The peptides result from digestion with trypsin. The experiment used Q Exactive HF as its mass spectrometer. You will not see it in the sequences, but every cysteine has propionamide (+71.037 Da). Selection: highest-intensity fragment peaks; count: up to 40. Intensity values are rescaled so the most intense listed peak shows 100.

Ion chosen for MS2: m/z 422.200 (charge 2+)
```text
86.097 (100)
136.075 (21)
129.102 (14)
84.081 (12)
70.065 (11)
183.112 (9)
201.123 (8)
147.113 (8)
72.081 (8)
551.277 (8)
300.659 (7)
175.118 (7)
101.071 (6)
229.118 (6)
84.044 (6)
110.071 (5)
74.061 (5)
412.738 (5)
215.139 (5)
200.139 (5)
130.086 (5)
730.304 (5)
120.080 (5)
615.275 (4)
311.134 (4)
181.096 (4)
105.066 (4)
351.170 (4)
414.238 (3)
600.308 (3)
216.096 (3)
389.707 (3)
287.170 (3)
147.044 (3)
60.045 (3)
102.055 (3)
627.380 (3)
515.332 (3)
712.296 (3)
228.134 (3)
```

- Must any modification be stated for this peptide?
  Yes, the following: oxidation on M5.

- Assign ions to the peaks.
  147.113	y1 +K
351.170	y3 +M[Oxidation]G
615.275	y5 +TY
730.304	y6 +D
229.118	b2 +LD
129.102	y1-H2O
130.086	y1-NH3
287.170	y3-CH4SO
712.296	y6-H2O
201.123	a2
74.061	imm. T
84.081	imm. K-NH3
86.097	imm. L/I
136.075	imm. Y

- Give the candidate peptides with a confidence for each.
  LDTYM[Oxidation]GK, firm, 99%

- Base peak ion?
  m/z 86.097, ion imm. L/I, the immonium ion of leucine or isoleucine.